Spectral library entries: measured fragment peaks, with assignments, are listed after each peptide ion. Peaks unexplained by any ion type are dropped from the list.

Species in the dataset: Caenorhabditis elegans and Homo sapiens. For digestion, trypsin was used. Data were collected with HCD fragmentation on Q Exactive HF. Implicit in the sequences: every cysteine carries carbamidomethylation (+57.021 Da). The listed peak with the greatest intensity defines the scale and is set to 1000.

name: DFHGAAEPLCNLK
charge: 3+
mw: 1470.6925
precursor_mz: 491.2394
ions:
  - [102.055, 931, "imm. E"]
  - [110.072, 818, "imm. H"]
  - [120.081, 1000, "imm. F"]
  - [129.102, 596, "y1-H2O"]
  - [130.087, 404, "y1-NH3"]
  - [147.113, 746, "y1"]
  - [260.197, 168, "y2"]
  - [266.124, 156, "internal-HGA"]
  - [337.163, 151, "internal-HGAA"]
  - [372.708, 756, "y6^2"]
  - [382.151, 232, "b3-H2O"]
  - [388.163, 281, "internal-LCN"]
  - [400.161, 442, "b3"]
  - [457.182, 492, "b4"]
  - [485.220, 176, "internal-PLCN"]
  - [500.225, 199, "a5"]
  - [517.242, 144, "y4-NH3"]
  - [528.215, 666, "b5"]
  - [534.271, 886, "y4"]
  - [598.302, 164, "internal-PLCNL"]
  - [599.259, 696, "b6"]
  - [647.356, 537, "y5"]
  - [728.298, 390, "b7"]
  - [744.408, 619, "y6"]
Probability: 0.99

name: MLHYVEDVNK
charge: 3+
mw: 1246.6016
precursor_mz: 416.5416
ions:
  - [87.056, 106, "imm. N"]
  - [88.040, 110, "imm. D"]
  - [102.055, 380, "imm. E"]
  - [104.053, 928, "imm. M"]
  - [110.072, 942, "imm. H"]
  - [129.102, 1000, "y1-H2O"]
  - [130.087, 344, "y1-NH3"]
  - [136.076, 951, "imm. Y"]
  - [147.113, 567, "y1"]
  - [217.136, 107, "a2"]
  - [244.130, 265, "y2-NH3"]
  - [261.156, 573, "y2"]
  - [273.136, 147, "b4^2"]
  - [360.226, 231, "y3"]
  - [382.190, 535, "b3"]
  - [414.213, 216, "internal-LHY"]
  - [475.253, 280, "y4"]
  - [502.245, 144, "y8^2"]
  - [507.207, 114, "internal-YVED"]
  - [545.258, 131, "b4"]
  - [586.282, 117, "y5-H2O"]
  - [604.295, 221, "y5"]
  - [866.418, 125, "y7"]
Probability: 0.99

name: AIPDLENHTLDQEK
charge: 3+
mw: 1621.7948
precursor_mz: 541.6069
ions:
  - [129.103, 434, "y1-H2O"]
  - [130.087, 259, "y1-NH3"]
  - [147.113, 431, "y1"]
  - [157.134, 1000, "a2"]
  - [185.092, 211, "internal-PD-CO"]
  - [185.129, 198, "b2"]
  - [201.123, 183, "internal-DL-CO"]
  - [213.087, 432, "internal-PD"]
  - [216.098, 115, "internal-EN-CO"]
  - [229.118, 90, "internal-DL"]
  - [244.092, 66, "internal-EN"]
  - [258.145, 155, "y2-H2O"]
  - [276.157, 80, "y2"]
  - [326.172, 113, "internal-IPD"]
  - [386.206, 108, "y3-H2O"]
  - [387.188, 118, "y3-NH3"]
  - [404.220, 78, "y3"]
  - [426.715, 56, "y7-H2O^2"]
  - [480.232, 103, "y12^3"]
  - [519.240, 118, "y4"]
  - [548.259, 75, "y9-H2O^2"]
  - [548.752, 51, "y9-NH3^2"]
  - [569.255, 51, "internal-PDLEN"]
  - [613.804, 129, "y10^2"]
  - [632.333, 149, "y5"]
  - [662.314, 68, "y11-H2O^2"]
  - [662.804, 111, "y11-NH3^2"]
  - [671.317, 148, "y11^2"]
  - [706.321, 77, "internal-PDLENH"]
  - [711.331, 55, "y12-NH3^2"]
  - [719.846, 172, "y12^2"]
  - [733.376, 179, "y6"]
  - [870.425, 76, "y7"]
  - [984.471, 60, "y8"]
Probability: 0.99

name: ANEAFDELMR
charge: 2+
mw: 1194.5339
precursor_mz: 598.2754
ions:
  - [84.045, 103, "imm. E-H2O"]
  - [86.097, 1000, "imm. L/I"]
  - [87.056, 49, "imm. N"]
  - [102.055, 173, "imm. E"]
  - [104.053, 48, "imm. M"]
  - [120.081, 346, "imm. F"]
  - [158.092, 37, "a2"]
  - [169.060, 47, "b2-NH3"]
  - [175.119, 220, "y1"]
  - [186.087, 84, "b2"]
  - [298.104, 39, "b3-NH3"]
  - [315.129, 35, "b3"]
  - [663.314, 52, "y5"]
  - [810.383, 65, "y6"]
  - [881.416, 63, "y7"]
Probability: 0.99